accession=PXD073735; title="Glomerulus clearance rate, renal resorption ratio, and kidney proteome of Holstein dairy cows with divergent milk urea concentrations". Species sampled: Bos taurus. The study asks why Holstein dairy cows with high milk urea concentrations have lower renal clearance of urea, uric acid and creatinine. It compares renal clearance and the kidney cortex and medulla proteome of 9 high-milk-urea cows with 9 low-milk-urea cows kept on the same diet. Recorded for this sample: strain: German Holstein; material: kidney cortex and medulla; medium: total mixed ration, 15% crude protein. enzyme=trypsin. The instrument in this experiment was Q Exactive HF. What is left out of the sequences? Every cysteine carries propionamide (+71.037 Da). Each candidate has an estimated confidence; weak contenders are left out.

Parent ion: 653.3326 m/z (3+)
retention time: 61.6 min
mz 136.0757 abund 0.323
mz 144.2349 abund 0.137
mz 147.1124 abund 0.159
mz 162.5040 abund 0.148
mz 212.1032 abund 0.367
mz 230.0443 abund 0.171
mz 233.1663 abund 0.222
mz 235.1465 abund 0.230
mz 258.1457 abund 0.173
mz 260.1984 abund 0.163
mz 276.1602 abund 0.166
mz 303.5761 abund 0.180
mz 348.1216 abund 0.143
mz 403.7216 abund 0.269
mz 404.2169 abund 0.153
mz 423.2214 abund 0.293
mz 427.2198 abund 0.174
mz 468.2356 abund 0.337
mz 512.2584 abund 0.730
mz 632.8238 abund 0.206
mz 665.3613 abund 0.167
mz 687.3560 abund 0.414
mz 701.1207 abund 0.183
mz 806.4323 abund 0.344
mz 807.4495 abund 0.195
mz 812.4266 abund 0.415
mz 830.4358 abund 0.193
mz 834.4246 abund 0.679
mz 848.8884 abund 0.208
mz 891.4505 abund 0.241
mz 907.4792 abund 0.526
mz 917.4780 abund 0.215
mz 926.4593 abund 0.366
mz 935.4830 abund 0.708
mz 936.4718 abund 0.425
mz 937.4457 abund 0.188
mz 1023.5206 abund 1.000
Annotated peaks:
| m/z | ion |
|---|---|
| 136.0757 | Y immonium |
| 147.1124 | y1 |
| 212.1032 | internal PN |
| 235.1465 | a2 |
| 258.1457 | y2-H2O |
| 276.1602 | y2 |
| 423.2214 | y3 |
| 468.2356 | b9 2+ |
| 512.2584 | y8 2+ |
| 665.3613 | y5 |
| 687.3560 | b7 |
| 806.4323 | a8 |
| 812.4266 | y6 |
| 834.4246 | b8 |
| 907.4792 | a9 |
| 917.4780 | b9-H2O |
| 926.4593 | y7 |
| 935.4830 | b9 |
| 1023.5206 | y8 |
Possible identities:
* YVRPGGGFTPNFQ[Deamidated]LFEK, probable
* YVRPGGGFTPN[Deamidated]FQLFEK, unlikely
The site of the modification is ambiguous.
Chemical formula: C93H132N22O25
Calculated mass: 1956.9734 Da
Mass error: +1.3 ppm
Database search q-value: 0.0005
Protein match: Glutathione peroxidase 3 (GPX3, P37141)
Position in protein: 121-137
Protein's organism: Bos taurus
Observed mass: 1956.976 Da
Residues the ladder does not order: Y1-G7, Q13-L14